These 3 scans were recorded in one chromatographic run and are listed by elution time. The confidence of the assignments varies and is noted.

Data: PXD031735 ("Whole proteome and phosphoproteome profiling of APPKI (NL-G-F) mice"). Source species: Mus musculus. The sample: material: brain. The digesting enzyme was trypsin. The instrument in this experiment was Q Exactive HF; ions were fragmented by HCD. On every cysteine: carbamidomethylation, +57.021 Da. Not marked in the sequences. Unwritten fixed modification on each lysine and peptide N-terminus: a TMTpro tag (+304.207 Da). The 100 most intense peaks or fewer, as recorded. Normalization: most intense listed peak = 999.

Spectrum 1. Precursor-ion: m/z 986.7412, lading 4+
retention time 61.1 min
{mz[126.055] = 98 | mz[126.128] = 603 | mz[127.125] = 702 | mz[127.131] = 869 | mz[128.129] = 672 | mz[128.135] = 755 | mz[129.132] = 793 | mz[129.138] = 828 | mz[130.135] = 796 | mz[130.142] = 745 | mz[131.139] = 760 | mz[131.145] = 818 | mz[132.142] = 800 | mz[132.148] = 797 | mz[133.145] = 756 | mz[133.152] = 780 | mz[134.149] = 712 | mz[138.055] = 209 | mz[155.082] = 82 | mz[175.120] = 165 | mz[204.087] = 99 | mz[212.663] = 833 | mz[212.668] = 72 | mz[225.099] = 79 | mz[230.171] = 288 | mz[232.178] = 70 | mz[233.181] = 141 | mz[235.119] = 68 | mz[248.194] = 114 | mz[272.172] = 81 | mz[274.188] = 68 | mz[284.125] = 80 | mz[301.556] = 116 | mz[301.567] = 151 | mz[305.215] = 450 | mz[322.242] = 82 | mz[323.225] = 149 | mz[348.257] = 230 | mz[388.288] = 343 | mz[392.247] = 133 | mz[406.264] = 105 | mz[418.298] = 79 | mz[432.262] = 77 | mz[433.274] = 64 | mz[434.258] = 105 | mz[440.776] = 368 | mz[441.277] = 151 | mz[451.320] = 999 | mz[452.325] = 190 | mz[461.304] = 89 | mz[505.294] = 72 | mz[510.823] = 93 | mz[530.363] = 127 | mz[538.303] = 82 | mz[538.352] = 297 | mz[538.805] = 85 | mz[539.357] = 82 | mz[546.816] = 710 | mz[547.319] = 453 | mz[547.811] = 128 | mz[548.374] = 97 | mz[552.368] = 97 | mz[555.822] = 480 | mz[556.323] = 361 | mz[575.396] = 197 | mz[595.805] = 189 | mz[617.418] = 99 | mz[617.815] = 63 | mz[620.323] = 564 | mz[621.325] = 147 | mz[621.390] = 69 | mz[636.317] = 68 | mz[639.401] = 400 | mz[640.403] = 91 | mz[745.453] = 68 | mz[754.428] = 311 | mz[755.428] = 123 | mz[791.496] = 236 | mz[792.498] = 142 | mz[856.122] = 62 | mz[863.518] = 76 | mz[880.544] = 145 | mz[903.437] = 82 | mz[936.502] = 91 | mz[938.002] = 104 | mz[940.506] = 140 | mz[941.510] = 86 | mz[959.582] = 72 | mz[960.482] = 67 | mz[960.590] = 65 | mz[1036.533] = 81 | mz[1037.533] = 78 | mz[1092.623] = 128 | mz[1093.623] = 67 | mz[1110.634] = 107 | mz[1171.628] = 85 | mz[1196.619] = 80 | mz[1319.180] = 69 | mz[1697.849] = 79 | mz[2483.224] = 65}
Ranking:
1) RRPPS[Phospho]PDPNTKVS[Phospho]EEAESQQWDTSK picked at isotope +2 35%
2) RRPPS[Phospho]PDPNT[Phospho]KVSEEAESQQWDTSK picked at isotope +2 30%
3) RRPPS[Phospho]PDPNTKVSEEAES[Phospho]QQWDTSK picked at isotope +2 25%
Source protein: Spectrin beta chain, non-erythrocytic 1 (Sptbn1, Q62261)
Taxon: Mus musculus
Ions assigned (first sequence):
* 126.13 = reporter ion
* 127.13 = reporter ion
* 127.13 = reporter ion
* 128.13 = reporter ion
* 128.14 = reporter ion
* 129.13 = reporter ion
* 129.14 = reporter ion
* 130.14 = reporter ion
* 130.14 = reporter ion
* 131.14 = reporter ion
* 131.15 = reporter ion
* 132.14 = reporter ion
* 132.15 = reporter ion
* 133.15 = reporter ion
* 133.15 = reporter ion
* 134.15 = reporter ion
* 305.22 = tag ion
* 406.26 = b4++
* 440.78 = b5-H3PO4++
* 441.28 = b5-H3PO4++ isotope
* 451.32 = y1
* 452.33 = y1 isotope
* 538.35 = y2
* 539.36 = y2 isotope
* 546.82 = b7-H3PO4++
* 547.32 = b7-H3PO4++ isotope
* 595.81 = b7++
* 617.42 = b2
* 621.39 = y3-H2O
* 639.40 = y3
* 640.40 = y3 isotope
* 745.45 = PNTK internal
* 754.43 = y4
* 755.43 = y4 isotope
* 880.54 = b5-H3PO4
* 940.51 = y5
* 941.51 = y5 isotope
* 1092.62 = b7-H3PO4
* 1093.62 = b7-H3PO4 isotope
* 1196.62 = y7

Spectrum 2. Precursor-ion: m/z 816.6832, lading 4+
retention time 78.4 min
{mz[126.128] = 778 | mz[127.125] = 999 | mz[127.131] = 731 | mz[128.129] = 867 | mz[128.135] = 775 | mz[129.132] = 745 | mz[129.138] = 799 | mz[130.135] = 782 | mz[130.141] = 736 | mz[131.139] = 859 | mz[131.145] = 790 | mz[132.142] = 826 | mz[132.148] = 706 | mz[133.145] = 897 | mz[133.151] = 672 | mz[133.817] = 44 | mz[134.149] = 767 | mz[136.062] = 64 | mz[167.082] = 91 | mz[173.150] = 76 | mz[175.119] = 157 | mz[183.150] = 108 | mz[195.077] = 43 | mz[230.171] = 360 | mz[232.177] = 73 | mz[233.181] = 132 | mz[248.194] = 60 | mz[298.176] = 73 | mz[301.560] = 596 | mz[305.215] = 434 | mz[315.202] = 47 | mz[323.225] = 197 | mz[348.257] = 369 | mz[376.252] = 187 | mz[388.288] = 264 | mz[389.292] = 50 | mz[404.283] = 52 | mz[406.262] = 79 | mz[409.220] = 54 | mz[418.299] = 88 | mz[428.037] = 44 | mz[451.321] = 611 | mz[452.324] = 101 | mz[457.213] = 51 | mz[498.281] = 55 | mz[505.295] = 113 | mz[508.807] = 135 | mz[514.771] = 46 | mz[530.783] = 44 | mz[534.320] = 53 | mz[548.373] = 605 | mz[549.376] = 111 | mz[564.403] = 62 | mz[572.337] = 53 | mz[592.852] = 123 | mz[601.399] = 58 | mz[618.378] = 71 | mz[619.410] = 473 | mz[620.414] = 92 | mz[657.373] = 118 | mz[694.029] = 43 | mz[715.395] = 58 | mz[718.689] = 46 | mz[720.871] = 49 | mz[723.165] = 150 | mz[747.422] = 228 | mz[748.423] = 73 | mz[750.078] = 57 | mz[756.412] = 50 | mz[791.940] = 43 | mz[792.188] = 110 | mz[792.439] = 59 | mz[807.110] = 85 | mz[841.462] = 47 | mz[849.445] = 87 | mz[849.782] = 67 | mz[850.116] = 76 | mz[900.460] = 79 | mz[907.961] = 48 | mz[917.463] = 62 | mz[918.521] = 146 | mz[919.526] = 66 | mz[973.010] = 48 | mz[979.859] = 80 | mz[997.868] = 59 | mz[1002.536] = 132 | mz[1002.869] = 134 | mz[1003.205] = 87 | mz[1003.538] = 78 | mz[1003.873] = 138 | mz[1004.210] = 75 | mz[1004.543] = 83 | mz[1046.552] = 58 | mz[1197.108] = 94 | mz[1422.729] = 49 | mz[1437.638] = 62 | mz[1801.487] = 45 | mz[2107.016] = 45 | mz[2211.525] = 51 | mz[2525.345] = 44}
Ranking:
1) AELELRVS[Phospho]ENEEEKPSDAPK picked at isotope +1 99%
Chemical formula: C119[13C]21H232N29[15N]6O50P
Source protein: [F-actin]-monooxygenase MICAL3 (Mical3, Q8CJ19)
Taxon: Mus musculus
Order not fixed by the main ion series: L5-R6, V7-K14, P15-D17
Ions assigned:
* 126.13 = reporter ion
* 127.13 = reporter ion
* 127.13 = reporter ion
* 128.13 = reporter ion
* 128.14 = reporter ion
* 129.13 = reporter ion
* 129.14 = reporter ion
* 130.14 = reporter ion
* 130.14 = reporter ion
* 131.14 = reporter ion
* 131.15 = reporter ion
* 132.14 = reporter ion
* 132.15 = reporter ion
* 133.15 = reporter ion
* 133.15 = reporter ion
* 134.15 = reporter ion
* 305.22 = tag ion
* 348.26 = a1
* 376.25 = b1
* 451.32 = y1
* 452.32 = y1 isotope
* 505.30 = b2
* 508.81 = b6++
* 548.37 = y2
* 549.38 = y2 isotope
* 592.85 = b8-H3PO4++
* 601.40 = y3-H2O
* 618.38 = b3
* 619.41 = y3
* 620.41 = y3 isotope
* 657.37 = b9-H3PO4++
* 747.42 = b4
* 748.42 = b4 isotope
* 791.94 = parent-H3PO4++++
* 792.19 = parent-H3PO4++++ isotope
* 792.44 = parent-H3PO4++++ 2nd isotope
* 907.96 = b13-H3PO4++
* 918.52 = y6
* 919.53 = y6 isotope

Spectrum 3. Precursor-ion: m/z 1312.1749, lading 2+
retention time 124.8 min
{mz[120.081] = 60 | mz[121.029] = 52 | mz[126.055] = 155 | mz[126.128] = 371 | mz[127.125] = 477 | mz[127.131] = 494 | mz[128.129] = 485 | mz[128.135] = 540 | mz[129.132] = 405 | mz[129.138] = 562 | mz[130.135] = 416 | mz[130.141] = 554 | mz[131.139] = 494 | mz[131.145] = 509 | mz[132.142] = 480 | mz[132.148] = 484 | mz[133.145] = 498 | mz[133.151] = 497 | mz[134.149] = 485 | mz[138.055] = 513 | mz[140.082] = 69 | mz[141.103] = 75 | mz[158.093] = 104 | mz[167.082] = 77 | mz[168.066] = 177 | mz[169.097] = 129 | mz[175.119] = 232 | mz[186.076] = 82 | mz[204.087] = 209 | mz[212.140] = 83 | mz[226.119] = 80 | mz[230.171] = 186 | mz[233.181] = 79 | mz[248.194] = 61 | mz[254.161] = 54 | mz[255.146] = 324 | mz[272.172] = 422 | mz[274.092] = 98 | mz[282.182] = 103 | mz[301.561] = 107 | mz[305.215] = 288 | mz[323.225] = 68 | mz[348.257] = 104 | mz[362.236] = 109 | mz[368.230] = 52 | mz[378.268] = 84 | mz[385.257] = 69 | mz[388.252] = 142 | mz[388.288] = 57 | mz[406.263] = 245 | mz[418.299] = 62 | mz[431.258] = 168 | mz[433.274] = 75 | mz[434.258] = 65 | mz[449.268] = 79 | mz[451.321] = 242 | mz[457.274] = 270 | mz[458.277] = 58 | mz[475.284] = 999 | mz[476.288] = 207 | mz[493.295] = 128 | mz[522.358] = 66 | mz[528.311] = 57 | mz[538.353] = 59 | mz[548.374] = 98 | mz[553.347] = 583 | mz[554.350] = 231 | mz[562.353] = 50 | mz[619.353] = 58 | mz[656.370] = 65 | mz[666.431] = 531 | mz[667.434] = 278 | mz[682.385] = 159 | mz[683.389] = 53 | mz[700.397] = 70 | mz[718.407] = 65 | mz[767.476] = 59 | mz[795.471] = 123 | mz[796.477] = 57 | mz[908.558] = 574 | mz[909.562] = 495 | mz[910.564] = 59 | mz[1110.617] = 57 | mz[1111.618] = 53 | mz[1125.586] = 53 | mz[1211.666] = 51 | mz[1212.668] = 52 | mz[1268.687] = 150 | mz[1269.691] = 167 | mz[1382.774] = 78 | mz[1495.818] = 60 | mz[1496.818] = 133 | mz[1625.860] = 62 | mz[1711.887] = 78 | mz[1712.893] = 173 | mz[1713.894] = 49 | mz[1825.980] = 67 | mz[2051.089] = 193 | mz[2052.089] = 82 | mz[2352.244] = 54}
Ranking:
1) TS[Phospho]PQLSENLGTSDLELPAIPR picked at isotope +1 95%
Chemical formula: C104[13C]7H186N27[15N]2O41P
Source protein: Rho GTPase-activating protein 21 (Arhgap21, Q6DFV3)
Taxon: Mus musculus
Order not fixed by the main ion series: S2-L5, S6-E7, N8-L9, S12-D13, P17-A18
Ions assigned:
* 126.13 = reporter ion
* 127.13 = reporter ion
* 127.13 = reporter ion
* 128.13 = reporter ion
* 128.14 = reporter ion
* 129.13 = reporter ion
* 129.14 = reporter ion
* 130.14 = reporter ion
* 130.14 = reporter ion
* 131.14 = reporter ion
* 131.15 = reporter ion
* 132.14 = reporter ion
* 132.15 = reporter ion
* 133.15 = reporter ion
* 133.15 = reporter ion
* 134.15 = reporter ion
* 141.10 = PA-CO internal
* 158.09 = y1-NH3
* 169.10 = PA internal
* 175.12 = y1
* 226.12 = PQ internal
* 254.16 = y2-H2O
* 255.15 = y2-NH3
* 272.17 = y2
* 282.18 = LPA internal
* 305.22 = tag ion
* 368.23 = y3-NH3
* 378.27 = a1
* 385.26 = y3
* 406.26 = b1
* 475.28 = b2-H3PO4
* 476.29 = b2-H3PO4 isotope
* 553.35 = y5
* 554.35 = y5 isotope
* 666.43 = y6
* 667.43 = y6 isotope
* 682.39 = y13-H2O++
* 700.40 = b4-H3PO4
* 795.47 = y7
* 796.48 = y7 isotope
* 908.56 = y8
* 909.56 = y8 isotope
* 910.56 = y8 2nd isotope
* 1110.62 = y10
* 1111.62 = y10 isotope
* 1211.67 = y11
* 1212.67 = y11 isotope
* 1268.69 = y12
* 1269.69 = y12 isotope
* 1495.82 = y14
* 1496.82 = y14 isotope
* 1711.89 = y16
* 1712.89 = y16 isotope
* 1713.89 = y16 2nd isotope